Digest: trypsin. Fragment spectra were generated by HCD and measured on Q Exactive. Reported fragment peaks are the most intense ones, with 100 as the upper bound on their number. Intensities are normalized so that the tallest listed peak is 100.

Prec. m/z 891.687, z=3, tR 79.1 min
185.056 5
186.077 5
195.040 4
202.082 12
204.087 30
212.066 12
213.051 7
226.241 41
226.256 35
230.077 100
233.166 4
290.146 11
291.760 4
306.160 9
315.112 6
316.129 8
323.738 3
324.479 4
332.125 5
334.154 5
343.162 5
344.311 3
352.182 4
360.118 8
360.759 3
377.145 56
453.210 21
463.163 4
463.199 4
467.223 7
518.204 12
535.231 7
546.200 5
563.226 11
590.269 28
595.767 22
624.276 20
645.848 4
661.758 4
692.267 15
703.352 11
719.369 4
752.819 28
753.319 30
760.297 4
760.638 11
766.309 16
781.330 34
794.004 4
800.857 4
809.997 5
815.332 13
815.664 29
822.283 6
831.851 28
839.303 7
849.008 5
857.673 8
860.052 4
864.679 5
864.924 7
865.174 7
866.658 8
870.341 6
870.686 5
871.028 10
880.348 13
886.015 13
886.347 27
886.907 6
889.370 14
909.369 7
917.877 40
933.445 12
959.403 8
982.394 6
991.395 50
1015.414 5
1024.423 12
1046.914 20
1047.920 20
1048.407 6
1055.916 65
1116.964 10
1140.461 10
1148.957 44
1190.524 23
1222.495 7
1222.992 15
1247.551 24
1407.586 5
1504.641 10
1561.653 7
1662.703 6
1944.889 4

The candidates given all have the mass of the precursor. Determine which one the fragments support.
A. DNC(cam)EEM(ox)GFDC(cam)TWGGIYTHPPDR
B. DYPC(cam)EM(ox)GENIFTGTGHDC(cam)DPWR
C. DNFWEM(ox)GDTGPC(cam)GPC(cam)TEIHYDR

C
b and y ions matched: 3 for A, 0 for B and 29 for C.

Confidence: high, 99%
Explained peaks: 202.08 a2; 212.07 b2-H2O; 213.05 b2-NH3; 230.08 b2; 290.15 y2; 306.16 int FW-CO; 315.11 int GPC(cam); 316.13 int WE; 334.15 int FW; 352.18 y5^2; 360.12 b3-NH3; 377.15 b3; 453.21 y3; 463.16 int WEM(ox); 463.20 int FWE; 467.22 y7^2; 535.23 a4; 546.20 b4-NH3; 563.23 b4; 590.27 y4; 595.77 y9^2; 624.28 y10^2; 692.27 b5; 703.35 y5; 752.82 y12^2; 753.32 y12^2 iso1; 766.31 y19^3; 781.33 y13^2; 815.33 y20^3; 815.66 y20^3 iso1; 822.28 b6-NH3; 831.85 y14^2; 839.30 b6; 886.02 p-NH3^3; 886.35 p-NH3^3 iso1; 889.37 y15^2; 909.37 y16-NH3^2; 917.88 y16^2; 933.45 y7; 959.40 y17-CH4SO^2; 982.39 y17-H2O^2; 991.40 y17^2; 1046.91 y18-H2O^2; 1048.41 b9-CH4SO; 1055.92 y18^2; 1116.96 y19-CH4SO^2; 1148.96 y19^2; 1190.52 y9; 1222.50 y20^2; 1222.99 y20^2 iso1; 1247.55 y10; 1407.59 y11; 1504.64 y12; 1561.65 y13; 1662.70 y14